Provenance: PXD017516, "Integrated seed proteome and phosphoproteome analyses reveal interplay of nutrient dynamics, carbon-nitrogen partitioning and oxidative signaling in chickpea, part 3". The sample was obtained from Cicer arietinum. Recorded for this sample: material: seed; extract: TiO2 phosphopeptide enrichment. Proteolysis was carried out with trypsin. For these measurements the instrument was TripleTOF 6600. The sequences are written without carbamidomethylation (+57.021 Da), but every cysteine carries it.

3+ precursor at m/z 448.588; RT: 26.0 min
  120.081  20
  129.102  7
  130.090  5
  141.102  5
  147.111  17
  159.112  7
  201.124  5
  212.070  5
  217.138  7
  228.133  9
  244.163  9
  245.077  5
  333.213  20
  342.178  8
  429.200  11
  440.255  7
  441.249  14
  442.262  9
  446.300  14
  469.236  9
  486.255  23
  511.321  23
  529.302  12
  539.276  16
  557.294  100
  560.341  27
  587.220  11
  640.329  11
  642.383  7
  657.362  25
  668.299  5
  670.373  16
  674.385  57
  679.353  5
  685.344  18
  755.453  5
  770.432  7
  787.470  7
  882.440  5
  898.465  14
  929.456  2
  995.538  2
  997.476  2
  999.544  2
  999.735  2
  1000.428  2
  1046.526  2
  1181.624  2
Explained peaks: y1-H2O+ 129.102; y1+ 147.111; internal LS 201.124; internal LN 228.133; internal ED 245.077; y3+ 333.213; internal LNN 342.178; internal LEDA 429.200; y4+ 446.300; b4-NH3+ 469.236; b4+ 486.255; a5+ 529.302; b5-H2O+ 539.276; b5+ 557.294; y5+ 560.341; a6+ 642.383; y6-NH3+ 657.362; b6+ 670.373; y6+ 674.385; y7-NH3+ 770.432; y7+ 787.470; b8+ 898.465
Potential peptides:
1. KLEDALNNLSVK - firm
Modified residues: none | Molecular formula: C58H102N16O20 | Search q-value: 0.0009 | Protein: Myosin-9 isoform X1 (LOC101513296, A0A3Q7YFX4) | Location: 707-718 | Species: Cicer arietinum | Measured neutral mass: 1342.742 Da | Order taken from the database: K1-D4, S10-V11